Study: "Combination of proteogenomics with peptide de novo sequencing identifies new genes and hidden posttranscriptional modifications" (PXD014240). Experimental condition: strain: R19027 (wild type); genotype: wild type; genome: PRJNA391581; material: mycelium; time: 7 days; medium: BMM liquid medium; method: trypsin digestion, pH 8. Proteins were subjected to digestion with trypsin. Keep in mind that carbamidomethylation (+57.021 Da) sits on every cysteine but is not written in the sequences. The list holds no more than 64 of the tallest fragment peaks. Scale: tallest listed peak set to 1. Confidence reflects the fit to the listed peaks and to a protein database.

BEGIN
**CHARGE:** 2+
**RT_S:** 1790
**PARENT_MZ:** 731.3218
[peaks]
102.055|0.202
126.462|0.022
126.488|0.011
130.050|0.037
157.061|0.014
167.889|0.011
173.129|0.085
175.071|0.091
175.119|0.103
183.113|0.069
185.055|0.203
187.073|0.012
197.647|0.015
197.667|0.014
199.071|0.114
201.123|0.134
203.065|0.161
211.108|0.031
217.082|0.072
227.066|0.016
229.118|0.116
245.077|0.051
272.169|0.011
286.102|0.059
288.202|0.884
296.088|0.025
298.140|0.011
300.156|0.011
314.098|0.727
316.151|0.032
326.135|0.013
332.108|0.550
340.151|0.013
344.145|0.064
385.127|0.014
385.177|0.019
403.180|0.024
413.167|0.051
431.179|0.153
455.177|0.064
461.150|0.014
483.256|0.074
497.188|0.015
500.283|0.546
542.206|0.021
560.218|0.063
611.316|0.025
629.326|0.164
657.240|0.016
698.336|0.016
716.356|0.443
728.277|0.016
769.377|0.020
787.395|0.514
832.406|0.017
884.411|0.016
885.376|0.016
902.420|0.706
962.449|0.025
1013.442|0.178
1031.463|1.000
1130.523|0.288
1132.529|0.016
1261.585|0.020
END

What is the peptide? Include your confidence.
DSEVEDASEPDIR (0.99)

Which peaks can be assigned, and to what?
175.119 y1, 288.202 y2, 500.283 y4, 629.326 y5, 716.356 y6, 787.395 y7, 902.420 y8, 1031.463 y9, 1130.523 y10, 203.065 b2, 332.108 b3, 431.179 b4, 560.218 b5, 483.256 y4-NH3, 611.316 y5-H2O, 769.377 y7-H2O, 884.411 y8-H2O, 1013.442 y9-H2O, 185.055 b2-H2O, 314.098 b3-H2O, 413.167 b4-H2O, 542.206 b5-H2O, 657.240 b6-H2O, 728.277 b7-H2O, 175.071 a2, 403.180 a4, 187.073 internal-DA, 199.071 internal-SE-H2O, 201.123 internal-EV-CO, 211.108 internal-EV-H2O, 217.082 internal-SE, 227.066 internal-ED-H2O, 229.118 internal-EV, 245.077 internal-ED, 298.140 internal-SEV-H2O, 316.151 internal-SEV, 326.135 internal-VED-H2O, 344.145 internal-VED, 102.055 imm E

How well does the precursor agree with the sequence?
From the calculated m/z, 731.3206, an error of +1.6 ppm follows.